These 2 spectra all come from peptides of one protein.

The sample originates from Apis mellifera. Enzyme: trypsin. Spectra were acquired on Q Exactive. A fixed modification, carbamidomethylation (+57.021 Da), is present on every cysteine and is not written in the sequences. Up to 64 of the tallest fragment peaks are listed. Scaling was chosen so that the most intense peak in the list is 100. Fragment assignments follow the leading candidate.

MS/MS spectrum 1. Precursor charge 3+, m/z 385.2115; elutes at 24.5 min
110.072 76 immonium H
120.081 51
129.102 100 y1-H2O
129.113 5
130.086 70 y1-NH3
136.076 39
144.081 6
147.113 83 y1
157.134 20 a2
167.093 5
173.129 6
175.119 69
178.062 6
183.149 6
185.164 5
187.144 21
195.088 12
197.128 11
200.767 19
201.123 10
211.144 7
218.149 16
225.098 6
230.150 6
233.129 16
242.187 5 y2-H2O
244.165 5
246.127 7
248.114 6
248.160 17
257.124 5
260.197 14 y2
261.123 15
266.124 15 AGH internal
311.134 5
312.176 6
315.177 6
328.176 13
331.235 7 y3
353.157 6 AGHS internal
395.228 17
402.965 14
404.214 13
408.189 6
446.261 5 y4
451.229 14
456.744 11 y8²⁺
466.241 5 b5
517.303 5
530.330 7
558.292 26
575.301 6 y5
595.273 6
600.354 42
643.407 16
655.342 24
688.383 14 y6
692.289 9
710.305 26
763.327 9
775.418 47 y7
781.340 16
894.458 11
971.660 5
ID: LAGHSLEDAIK 0.99

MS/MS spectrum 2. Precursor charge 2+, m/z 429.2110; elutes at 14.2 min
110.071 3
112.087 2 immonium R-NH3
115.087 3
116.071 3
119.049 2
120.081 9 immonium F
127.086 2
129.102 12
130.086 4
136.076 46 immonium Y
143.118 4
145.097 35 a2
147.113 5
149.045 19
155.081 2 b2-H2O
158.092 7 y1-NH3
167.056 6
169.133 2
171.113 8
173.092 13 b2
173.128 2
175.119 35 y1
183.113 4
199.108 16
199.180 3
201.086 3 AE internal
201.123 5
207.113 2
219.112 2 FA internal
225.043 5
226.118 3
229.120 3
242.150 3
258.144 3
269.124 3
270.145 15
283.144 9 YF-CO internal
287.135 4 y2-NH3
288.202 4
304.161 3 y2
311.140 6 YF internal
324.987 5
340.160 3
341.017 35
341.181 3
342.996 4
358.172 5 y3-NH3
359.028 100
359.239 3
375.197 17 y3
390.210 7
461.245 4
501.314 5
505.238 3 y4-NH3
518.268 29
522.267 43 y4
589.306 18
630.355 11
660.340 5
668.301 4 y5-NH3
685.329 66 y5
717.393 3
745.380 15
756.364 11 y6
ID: TAYFAER 0.99

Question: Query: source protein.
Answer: Annexin (LOC409533, A0A7M7TFN0).

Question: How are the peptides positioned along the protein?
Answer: LAGHSLEDAIK (222-232), TAYFAER (254-260).

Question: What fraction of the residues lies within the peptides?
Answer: 18 of its 323 residues (6%).